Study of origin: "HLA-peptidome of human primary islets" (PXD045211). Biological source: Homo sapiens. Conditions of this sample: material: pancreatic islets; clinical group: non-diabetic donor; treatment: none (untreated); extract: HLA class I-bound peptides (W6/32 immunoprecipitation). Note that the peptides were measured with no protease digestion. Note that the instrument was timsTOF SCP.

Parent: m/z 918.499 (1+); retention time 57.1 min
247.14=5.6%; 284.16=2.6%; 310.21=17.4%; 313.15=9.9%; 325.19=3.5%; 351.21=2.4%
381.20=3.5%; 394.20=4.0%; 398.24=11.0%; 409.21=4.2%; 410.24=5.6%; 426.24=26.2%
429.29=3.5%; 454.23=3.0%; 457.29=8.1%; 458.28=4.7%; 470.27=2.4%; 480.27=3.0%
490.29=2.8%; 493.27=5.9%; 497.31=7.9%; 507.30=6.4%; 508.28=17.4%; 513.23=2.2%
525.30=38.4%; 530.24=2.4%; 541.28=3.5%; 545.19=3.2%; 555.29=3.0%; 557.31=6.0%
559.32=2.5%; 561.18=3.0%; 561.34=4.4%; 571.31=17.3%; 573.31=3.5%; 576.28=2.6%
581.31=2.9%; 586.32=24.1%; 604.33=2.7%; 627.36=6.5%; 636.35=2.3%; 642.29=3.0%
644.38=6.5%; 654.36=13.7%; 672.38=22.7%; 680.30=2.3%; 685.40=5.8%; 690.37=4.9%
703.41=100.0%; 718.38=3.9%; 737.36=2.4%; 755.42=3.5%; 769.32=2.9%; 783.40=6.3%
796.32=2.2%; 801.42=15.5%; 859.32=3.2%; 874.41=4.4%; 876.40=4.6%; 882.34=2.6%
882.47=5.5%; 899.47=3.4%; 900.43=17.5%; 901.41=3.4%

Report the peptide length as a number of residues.
8 amino acid residues.

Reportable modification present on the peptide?
Nope.

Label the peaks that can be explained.
310.21: internal PIV
313.15: b(3)
394.20: y(3)
398.24: a(4)
409.21: b(4)-NH3
426.24: b(4)
457.29: internal PIVF
493.27: y(4)
497.31: a(5)
507.30: b(5)-H2O
508.28: b(5)-NH3
525.30: b(5)
586.32: internal PIVFE
644.38: a(6)
654.36: b(6)-H2O
672.38: b(6)
685.40: y(6)-H2O
703.41: y(6)
783.40: b(7)-H2O
801.42: b(7)

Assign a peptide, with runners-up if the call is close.
  SQPIVFEV: 0.99

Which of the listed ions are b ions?
b3, b4, b5, b6 and b7.

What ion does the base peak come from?
Ion y(6) is the peak at m/z 703.41: the last 6 residues (PIVFEV), charge 1+.

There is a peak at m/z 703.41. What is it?
What appears at m/z 703.41 is y(6), namely the last 6 residues (PIVFEV), charge 1+.